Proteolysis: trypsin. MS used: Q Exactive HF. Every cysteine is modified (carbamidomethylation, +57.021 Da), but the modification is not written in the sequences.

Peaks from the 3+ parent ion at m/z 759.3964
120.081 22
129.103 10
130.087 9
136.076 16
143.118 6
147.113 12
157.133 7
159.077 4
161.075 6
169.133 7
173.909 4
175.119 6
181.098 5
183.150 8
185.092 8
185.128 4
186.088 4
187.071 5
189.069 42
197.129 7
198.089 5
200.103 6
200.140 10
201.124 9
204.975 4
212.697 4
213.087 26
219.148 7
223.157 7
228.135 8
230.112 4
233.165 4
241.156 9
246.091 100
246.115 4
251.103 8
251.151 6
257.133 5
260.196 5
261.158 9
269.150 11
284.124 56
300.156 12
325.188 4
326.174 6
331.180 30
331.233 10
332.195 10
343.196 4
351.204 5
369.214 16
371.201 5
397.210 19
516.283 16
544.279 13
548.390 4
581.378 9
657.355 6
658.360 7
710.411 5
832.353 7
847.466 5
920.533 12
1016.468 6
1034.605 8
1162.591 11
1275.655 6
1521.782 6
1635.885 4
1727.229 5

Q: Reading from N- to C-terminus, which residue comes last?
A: Lysine, K.

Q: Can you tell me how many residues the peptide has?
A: Length: 21 residues.

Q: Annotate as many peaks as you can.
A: 147.113 y1 +K | 260.196 y2 +I | 331.233 y3 +A | 581.378 y5 +HI | 710.411 y6 +E | 847.466 y7 +H | 1162.591 y10 +DAE | 1275.655 y11 +I | 1521.782 y13 +FV | 189.069 b2 +MG | 246.091 b3 +G | 129.103 y1-H2O | 130.087 y1-NH3 | 161.075 a2 | 228.135 int(GGL) | 284.124 int(PDA) | 300.156 int(DAL) | 325.188 int(GGLP) | 332.195 int(ALF) | 120.081 Imm-F

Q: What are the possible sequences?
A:
- MGGLPDALFVIDAEHEHIAIK - near certain

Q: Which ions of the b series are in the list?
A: b2 and b3.

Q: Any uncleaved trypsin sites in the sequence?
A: Missed cleavages: none.